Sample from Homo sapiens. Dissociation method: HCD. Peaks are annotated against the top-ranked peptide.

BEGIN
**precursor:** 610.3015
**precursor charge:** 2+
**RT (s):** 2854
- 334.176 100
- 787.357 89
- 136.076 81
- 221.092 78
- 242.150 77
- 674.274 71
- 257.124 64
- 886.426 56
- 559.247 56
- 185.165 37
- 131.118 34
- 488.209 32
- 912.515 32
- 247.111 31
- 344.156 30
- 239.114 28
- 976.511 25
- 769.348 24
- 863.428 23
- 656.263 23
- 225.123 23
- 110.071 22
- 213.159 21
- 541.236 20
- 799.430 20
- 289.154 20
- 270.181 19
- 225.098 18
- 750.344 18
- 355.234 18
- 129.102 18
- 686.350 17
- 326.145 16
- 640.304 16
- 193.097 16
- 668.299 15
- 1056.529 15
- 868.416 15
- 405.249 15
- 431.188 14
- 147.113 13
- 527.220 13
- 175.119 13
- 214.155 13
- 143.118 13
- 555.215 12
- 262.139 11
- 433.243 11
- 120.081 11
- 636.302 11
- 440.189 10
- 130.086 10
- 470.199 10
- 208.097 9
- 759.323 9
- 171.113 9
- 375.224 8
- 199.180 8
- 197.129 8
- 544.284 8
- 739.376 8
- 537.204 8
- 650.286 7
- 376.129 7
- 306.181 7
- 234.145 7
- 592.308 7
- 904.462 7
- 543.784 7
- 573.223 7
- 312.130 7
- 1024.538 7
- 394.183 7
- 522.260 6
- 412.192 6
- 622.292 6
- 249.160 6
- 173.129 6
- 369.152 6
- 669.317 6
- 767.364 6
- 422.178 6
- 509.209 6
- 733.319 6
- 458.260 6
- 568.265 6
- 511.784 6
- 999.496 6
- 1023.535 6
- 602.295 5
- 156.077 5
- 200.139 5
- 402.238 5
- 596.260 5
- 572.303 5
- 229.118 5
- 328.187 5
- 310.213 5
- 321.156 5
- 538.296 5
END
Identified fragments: 257.124 (y2), 344.156 (y3), 431.188 (y4), 488.209 (y5), 559.247 (y6), 674.274 (y7), 787.357 (y8), 394.183 (y8(2+)), 886.426 (y9), 1056.529 (y11), 221.092 (b2), 334.176 (b3), 433.243 (b4), 239.114 (y2-H2O), 326.145 (y3-H2O), 470.199 (y5-H2O), 541.236 (y6-H2O), 656.263 (y7-H2O), 769.348 (y8-H2O), 868.416 (y9-H2O), 193.097 (a2), 306.181 (a3), 405.249 (a4), 143.118 (int(GI-CO)), 171.113 (int(GI)), 185.165 (int(IV-CO)), 213.159 (int(IV)), 225.098 (int(SH)), 229.118 (int(LD)), 270.181 (int(GIV)), 312.130 (int(SSH)), 328.187 (int(VLD)), 369.152 (int(GSSH)), 110.071 (H immonium), 136.076 (Y immonium)
Plausible peptides: {"YGIVLDAGSSHT": "confident, 99%"}
Theoretical neutral mass: 1218.5881 Da
Measured neutral mass: 1218.588 Da
Order taken from the database: H11-T12